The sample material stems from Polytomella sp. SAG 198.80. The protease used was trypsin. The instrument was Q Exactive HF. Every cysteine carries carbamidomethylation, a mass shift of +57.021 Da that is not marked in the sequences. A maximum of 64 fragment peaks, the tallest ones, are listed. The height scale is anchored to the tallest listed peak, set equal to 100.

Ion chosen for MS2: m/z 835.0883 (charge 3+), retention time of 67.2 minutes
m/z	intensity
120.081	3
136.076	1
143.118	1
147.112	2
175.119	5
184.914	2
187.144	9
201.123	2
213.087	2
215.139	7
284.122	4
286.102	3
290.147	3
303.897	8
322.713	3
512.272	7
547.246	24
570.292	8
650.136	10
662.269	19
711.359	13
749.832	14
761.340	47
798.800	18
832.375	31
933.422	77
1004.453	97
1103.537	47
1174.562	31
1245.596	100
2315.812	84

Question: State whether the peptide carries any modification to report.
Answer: Modifications to report: none.

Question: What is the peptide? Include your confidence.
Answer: TLETAAAALSESIAAVATAVDQEDR [high]

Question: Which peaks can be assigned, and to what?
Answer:
175.12 y1+
187.14 a2+
201.12 LS internal
215.14 b2+
290.15 y2+
547.25 y4+
662.27 y5+
711.36 b8-H2O+
761.34 y6+
832.38 y7+
933.42 y8+
1004.45 y9+
1103.54 y10+
1174.56 y11+
1245.60 y12+

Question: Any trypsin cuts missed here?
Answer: The peptide contains none.